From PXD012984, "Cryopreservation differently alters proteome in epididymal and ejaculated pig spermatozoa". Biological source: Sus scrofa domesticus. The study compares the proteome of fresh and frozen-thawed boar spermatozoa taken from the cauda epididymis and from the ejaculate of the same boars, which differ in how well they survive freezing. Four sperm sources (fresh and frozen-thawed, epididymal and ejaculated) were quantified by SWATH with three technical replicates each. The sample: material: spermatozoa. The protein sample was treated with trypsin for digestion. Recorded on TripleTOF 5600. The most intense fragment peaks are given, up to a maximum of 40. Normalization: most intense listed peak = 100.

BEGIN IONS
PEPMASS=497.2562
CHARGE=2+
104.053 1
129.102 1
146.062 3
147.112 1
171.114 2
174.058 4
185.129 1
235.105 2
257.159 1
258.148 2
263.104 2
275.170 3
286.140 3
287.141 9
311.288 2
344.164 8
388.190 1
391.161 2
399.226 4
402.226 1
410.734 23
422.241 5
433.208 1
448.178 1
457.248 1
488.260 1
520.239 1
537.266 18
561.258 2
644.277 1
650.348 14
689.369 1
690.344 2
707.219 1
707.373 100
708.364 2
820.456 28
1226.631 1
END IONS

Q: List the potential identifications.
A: [+42.0106]-MLGIDFQK [secure]

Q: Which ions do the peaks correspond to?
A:
y1: 147.112
y2: 275.170
y3: 422.241
y4: 537.266
y5: 650.348
y6: 707.373
y7: 820.456
y7(2+): 410.734
b1: 174.058
b2: 287.141
b3: 344.164
b4: 457.248
y1-H2O: 129.102
y2-H2O: 257.159
y2-NH3: 258.148
y4-NH3: 520.239
y6-H2O: 689.369
y6-NH3: 690.344
a1: 146.062
p-H2O(2+): 488.260
int(LG): 171.114
int(DF-CO): 235.105
int(DF): 263.104
int(GID): 286.140
int(DFQ): 391.161
int(LGID): 399.226
int(GIDF): 433.208
immonium M: 104.053